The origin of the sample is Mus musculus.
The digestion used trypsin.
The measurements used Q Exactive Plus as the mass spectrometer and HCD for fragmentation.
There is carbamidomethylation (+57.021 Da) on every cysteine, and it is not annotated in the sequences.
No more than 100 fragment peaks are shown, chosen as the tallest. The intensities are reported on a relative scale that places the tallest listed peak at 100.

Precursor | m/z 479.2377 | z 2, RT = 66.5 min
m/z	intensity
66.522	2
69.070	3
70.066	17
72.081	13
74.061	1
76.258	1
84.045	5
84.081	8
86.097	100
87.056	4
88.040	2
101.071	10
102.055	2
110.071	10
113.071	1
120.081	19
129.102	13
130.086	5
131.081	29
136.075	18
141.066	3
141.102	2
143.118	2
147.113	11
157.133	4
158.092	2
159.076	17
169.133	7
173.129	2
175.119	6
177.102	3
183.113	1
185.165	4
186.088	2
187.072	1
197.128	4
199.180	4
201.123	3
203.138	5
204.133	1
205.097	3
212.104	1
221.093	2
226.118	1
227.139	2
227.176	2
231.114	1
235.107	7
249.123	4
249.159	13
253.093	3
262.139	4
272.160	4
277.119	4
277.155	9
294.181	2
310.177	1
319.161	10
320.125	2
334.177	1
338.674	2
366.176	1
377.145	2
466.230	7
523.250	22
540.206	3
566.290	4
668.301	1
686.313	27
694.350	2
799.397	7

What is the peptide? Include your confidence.
SAIYGFGDK
Certainty: very high

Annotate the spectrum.
84.081	imm. K-NH3
86.097	imm. L/I
88.040	imm. D
120.081	imm. F
129.102	y1-H2O+
130.086	y1-NH3+
131.081	a2+
136.075	imm. Y
141.066	b2-H2O+
147.113	y1+
159.076	b2+
177.102	internal-GF-CO
205.097	internal-GF
221.093	internal-YG
249.159	internal-IY-CO
262.139	y2+
272.160	b3+
277.155	internal-IY
319.161	y3+
320.125	internal-FGD
334.177	internal-IYG
377.145	internal-GFGD
466.230	y4+
523.250	y5+
668.301	y6-H2O+
686.313	y6+
799.397	y7+

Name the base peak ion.
Assignment for m/z 86.097: imm. L/I, i.e. the immonium ion of leucine or isoleucine.

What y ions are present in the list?
y1, y2, y3, y4, y5, y6 and y7.

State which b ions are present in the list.
b2 and b3.

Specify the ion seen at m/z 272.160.
The signal at m/z 272.160 is annotated b3+: the first 3 residues (SAI), charge 1+.